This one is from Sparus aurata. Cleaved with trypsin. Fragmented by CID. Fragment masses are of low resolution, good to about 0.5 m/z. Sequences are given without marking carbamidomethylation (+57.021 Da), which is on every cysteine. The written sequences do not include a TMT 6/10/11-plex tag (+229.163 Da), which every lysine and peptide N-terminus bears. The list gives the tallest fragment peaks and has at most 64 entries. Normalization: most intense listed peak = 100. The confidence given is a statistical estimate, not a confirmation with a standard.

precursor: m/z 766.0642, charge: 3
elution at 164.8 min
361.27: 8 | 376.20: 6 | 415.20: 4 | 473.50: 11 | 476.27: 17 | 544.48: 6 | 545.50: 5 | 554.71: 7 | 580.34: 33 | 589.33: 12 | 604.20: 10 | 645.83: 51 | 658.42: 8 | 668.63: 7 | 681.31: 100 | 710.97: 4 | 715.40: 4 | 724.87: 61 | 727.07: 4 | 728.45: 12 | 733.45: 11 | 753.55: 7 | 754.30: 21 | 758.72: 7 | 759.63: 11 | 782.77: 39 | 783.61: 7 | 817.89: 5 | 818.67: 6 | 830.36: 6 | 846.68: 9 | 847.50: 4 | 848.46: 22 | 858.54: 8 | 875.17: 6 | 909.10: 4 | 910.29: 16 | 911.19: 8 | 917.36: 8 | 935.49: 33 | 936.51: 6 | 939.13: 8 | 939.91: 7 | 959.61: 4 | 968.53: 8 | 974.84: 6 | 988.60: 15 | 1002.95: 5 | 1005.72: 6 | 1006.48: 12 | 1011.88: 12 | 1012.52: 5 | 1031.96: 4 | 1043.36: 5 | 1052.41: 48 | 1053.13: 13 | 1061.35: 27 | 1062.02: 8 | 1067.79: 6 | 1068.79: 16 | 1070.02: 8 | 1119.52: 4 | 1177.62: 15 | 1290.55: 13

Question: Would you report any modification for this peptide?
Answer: No modifications to list.

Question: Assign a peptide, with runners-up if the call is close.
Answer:
1. SDIISLFTALASDEQDSVR (secure, 99%)

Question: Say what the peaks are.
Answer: y3 (361.27), y4 (476.27), b9-H2O²⁺ (580.34), b9²⁺ (589.33), y5 (604.20), b10²⁺ (645.83), b4 (658.42), b11²⁺ (681.31), y6-H2O (715.40), b12²⁺ (724.87), y6 (733.45), b13²⁺ (782.77), y7-H2O (830.36), y7 (848.46), b6 (858.54), y8-H2O (917.36), y8 (935.49), y8 iso1 (936.51), b16-H2O²⁺ (959.61), b16²⁺ (968.53), b7 (1005.72), y9 (1006.48), b17²⁺ (1011.88), b18-H2O²⁺ (1052.41), y10 (1119.52), b9 (1177.62), b10 (1290.55)